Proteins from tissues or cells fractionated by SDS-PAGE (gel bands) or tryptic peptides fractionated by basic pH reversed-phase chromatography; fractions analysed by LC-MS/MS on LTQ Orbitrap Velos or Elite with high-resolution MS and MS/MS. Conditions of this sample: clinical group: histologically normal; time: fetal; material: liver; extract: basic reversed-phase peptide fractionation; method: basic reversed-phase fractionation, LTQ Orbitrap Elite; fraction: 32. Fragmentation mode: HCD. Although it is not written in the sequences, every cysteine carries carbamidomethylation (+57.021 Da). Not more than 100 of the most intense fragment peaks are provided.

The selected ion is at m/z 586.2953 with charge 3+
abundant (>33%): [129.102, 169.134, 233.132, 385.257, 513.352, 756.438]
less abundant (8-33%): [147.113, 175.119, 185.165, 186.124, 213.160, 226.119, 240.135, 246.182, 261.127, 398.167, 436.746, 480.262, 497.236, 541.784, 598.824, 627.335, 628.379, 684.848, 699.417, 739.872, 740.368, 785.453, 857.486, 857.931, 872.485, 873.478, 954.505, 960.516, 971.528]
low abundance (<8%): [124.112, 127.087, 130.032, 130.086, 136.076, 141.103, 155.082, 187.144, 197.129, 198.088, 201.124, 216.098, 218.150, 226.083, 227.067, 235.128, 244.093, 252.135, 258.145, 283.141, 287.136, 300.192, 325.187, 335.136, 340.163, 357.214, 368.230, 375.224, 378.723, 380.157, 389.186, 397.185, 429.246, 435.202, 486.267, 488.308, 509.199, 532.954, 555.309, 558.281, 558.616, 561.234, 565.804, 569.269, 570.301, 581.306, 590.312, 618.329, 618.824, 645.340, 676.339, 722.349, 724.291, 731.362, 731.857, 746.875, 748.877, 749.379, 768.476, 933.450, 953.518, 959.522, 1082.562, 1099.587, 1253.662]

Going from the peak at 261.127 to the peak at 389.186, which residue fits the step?
Between the peaks lies a gap of 128.059, matching glutamine (Q), for which the residue mass is 128.059.

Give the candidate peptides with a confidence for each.
M[Oxidation]IQDGPQNTGADKPLR
Conf.: confident

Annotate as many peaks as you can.
GP-CO internal at 127.087 | GP internal at 155.082 | y1 at 175.119 | b2-CH4SO at 197.129 | NT-H2O internal at 198.088 | NT internal at 216.098 | PQ internal at 226.119 | a2 at 233.132 | QD internal at 244.093 | b2 at 261.127 | GPQ internal at 283.141 | b3-CH4SO at 325.187 | PQN internal at 340.163 | y3-NH3 at 368.230 | y7 2+ at 378.723 | y3 at 385.257 | b3 at 389.186 | GPQN internal at 397.185 | QDGP internal at 398.167 | y8 2+ at 429.246 | y9 2+ at 486.267 | b5-CH4SO at 497.236 | y4 at 513.352 | y10-NH3 2+ at 541.784 | b5 at 561.234 | PQNTGA internal at 569.269 | y11-NH3 2+ at 590.312 | y11 2+ at 598.824 | y12-H2O 2+ at 618.329 | y12-NH3 2+ at 618.824 | y12 2+ at 627.335 | y5 at 628.379 | y13-NH3 2+ at 676.339 | y13 2+ at 684.848 | y6 at 699.417 | b7-CH4SO at 722.349 | y14-H2O 2+ at 739.872 | y14-NH3 2+ at 740.368 | y14 2+ at 748.877 | y14 2+ M+1 at 749.379 | y7 at 756.438 | y8 at 857.486 | y9-H2O at 953.518 | y9-NH3 at 954.505 | y9 at 971.528 | y10-NH3 at 1082.562 | y10 at 1099.587 | y12 at 1253.662

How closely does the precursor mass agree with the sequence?
Error in ppm: +3.8 (calculated m/z 586.2931).

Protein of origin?
Far upstream element-binding protein 1 (FUBP1, Q96AE4), residues 221 to 236.

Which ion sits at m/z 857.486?
You are looking at y8 at m/z 857.486, which corresponds to the last 8 residues (TGADKPLR), charge 1+.